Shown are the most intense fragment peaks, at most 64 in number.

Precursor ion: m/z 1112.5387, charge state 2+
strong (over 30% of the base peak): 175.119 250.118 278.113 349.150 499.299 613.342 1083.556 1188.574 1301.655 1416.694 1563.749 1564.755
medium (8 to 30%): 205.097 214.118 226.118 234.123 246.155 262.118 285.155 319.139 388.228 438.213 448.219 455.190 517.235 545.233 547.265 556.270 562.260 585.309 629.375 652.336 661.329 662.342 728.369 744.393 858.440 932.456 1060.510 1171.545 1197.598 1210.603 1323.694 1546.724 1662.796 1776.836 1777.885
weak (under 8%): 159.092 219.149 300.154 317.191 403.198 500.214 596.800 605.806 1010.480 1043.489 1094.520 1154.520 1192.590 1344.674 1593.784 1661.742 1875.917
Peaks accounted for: 175.119 -> y1; 205.097 -> int GF; 214.118 -> int VN; 226.118 -> int PQ; 250.118 -> a2; 278.113 -> b2; 285.155 -> int AVN; 349.150 -> b3; 448.219 -> b4; 455.190 -> int DNPQ; 499.299 -> y4; 545.233 -> b5-NH3; 562.260 -> b5; 613.342 -> y5; 661.329 -> b6; 728.369 -> y6; 932.456 -> y8; 1043.489 -> y9-NH3; 1060.510 -> y9; 1171.545 -> y10-NH3; 1188.574 -> y10; 1301.655 -> y11; 1416.694 -> y12; 1546.724 -> y13-NH3; 1563.749 -> y13; 1564.755 -> y13 isotope; 1875.917 -> y16
Shortlist:
* (+57.02)-GYAVNVFDIQQGFDNPQVR (confidence 70%)

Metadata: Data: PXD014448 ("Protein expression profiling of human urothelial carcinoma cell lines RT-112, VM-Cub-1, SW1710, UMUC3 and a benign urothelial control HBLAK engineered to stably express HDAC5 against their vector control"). The specimen is from Homo sapiens. Experimental condition: strain: UM-UC-3; material: cultured cells; genotype: HDAC5 overexpression (lentiviral); health: urothelial carcinoma; medium: DMEM GlutaMAX with 10% fetal calf serum. Digestion protease: trypsin. The fragmentation method was HCD, and the measurements were made on Q Exactive.